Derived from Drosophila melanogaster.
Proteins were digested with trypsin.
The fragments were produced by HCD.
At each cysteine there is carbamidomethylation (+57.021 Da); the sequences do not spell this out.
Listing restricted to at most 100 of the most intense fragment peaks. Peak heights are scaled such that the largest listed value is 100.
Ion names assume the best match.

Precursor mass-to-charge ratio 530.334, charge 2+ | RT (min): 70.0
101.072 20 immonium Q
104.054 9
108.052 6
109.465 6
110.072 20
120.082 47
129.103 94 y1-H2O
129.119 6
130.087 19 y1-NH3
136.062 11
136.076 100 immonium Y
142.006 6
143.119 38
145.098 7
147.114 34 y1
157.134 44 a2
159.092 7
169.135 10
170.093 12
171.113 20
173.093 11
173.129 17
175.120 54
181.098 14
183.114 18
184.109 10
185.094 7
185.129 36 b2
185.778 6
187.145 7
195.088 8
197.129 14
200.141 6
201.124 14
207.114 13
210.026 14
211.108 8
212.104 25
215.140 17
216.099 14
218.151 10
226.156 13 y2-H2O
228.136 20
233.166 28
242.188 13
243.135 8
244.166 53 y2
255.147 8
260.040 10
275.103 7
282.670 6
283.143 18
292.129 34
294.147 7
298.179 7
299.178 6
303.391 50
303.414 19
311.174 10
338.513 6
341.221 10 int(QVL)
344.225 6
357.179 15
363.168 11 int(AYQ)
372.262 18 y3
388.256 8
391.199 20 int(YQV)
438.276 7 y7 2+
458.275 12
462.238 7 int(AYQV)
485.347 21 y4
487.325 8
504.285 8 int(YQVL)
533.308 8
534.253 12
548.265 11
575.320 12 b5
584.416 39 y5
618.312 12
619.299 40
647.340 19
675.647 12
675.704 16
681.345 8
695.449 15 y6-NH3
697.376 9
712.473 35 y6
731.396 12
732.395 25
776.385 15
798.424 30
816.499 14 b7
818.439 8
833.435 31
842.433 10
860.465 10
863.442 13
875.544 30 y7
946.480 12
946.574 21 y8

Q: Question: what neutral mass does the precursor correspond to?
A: 1058.653 Da, i.e. (m/z − 1.00728) × 2.

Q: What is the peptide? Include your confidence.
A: IAYQVLKPK
Confidence in the match: 99%
Other possibilities: none found

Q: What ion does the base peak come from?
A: mz=136.076; ion=immonium Y; description=the immonium ion of tyrosine

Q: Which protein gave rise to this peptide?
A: Neb-cGP, isoform A (Neb-cGP, Q9W2U8), residues 38 to 46.

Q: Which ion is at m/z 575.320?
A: mz=575.320; ion=b5; description=the first 5 residues (IAYQV), charge 1+

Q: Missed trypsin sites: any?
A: Count: 0.